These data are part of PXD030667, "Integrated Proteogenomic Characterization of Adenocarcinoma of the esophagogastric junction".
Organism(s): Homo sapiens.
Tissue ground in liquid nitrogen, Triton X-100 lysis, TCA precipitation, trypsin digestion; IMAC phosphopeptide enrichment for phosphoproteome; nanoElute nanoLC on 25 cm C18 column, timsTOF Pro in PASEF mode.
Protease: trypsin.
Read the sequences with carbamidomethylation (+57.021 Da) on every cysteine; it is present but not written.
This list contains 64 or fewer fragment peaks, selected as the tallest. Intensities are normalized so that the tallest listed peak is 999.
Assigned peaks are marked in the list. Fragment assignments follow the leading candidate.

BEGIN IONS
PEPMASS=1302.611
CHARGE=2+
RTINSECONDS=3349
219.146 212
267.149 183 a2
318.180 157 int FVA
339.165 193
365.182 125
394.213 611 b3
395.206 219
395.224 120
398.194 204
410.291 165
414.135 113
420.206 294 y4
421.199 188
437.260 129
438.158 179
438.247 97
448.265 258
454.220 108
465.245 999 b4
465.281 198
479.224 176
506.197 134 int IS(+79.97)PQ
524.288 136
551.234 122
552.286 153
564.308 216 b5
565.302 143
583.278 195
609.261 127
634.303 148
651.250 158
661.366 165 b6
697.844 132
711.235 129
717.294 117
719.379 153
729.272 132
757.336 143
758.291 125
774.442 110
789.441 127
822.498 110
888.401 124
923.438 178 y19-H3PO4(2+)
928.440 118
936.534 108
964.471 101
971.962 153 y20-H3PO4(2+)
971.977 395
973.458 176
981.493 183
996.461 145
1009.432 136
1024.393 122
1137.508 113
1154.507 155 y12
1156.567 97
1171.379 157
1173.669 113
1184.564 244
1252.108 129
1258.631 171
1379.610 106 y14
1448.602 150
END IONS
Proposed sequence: FFVAVPGQVIS(+79.97)PQSSSSGTDLTGDK - high, 90%
PTMs: phosphorylation on S11
Elemental formula: C111H175N28O42P
Calculated mass: 2603.2156 Da
Matched intensity: 30%
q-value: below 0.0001
Source protein: C-Jun-amino-terminal kinase-interacting protein 4 (SPAG9, O60271)
Protein positions: 1228-1252
Measured neutral mass: 2603.207 Da
Order taken from the database: F1-V3, G7-S11, P12-Q13, S14-L21, T22-K25